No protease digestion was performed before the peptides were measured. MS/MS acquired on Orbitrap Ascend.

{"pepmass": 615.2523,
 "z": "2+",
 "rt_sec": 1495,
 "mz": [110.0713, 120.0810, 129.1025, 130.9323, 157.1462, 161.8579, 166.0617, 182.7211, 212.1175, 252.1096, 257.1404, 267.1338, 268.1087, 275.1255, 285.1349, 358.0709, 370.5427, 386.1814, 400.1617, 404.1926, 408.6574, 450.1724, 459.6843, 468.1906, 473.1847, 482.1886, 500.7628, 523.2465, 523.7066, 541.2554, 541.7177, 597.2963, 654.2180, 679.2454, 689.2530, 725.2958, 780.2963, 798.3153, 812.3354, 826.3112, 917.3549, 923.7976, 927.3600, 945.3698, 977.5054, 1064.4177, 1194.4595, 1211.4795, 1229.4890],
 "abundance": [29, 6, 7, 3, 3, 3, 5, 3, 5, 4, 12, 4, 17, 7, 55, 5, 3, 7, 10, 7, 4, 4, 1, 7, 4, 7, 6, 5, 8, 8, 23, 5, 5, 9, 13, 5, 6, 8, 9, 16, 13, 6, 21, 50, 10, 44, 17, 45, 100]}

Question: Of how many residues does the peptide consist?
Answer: Its length is 10 residues.

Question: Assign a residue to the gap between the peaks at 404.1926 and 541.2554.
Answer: The two peaks differ by 137.0628; this matches histidine (H), residue mass 137.0589.

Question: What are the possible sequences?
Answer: FHDSSDHHTF
Reliability: 0.99
Also possible: none close

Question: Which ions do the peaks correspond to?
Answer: 267.1338 (y2), 404.1926 (y3), 541.2554 (y4), 945.3698 (y8), 473.1847 (y8(2+)), 541.7177 (y9(2+)), 285.1349 (b2), 400.1617 (b3), 689.2530 (b6), 826.3112 (b7), 482.1886 (b8(2+)), 1064.4177 (b9), 386.1814 (y3-H2O), 523.2465 (y4-H2O), 725.2958 (y6-H2O), 812.3354 (y7-H2O), 927.3600 (y8-H2O), 523.7066 (b9-H2O(2+)), 257.1404 (a2), 798.3153 (a7), 1229.4890 (parent), 275.1255 (int. HH), 110.0713 (imm. H), 120.0810 (imm. F)

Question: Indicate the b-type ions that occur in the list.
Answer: b2, b3, b6, b7, b8 and b9.

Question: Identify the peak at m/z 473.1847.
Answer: Peak m/z 473.1847 -> y8(2+): the last 8 residues (DSSDHHTF), charge 2+.

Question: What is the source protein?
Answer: Reticulocalbin-1 (RCN1, Q15293), residues 155 to 164.

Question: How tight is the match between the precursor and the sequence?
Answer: Calc. m/z 615.2522, error +0.2 ppm.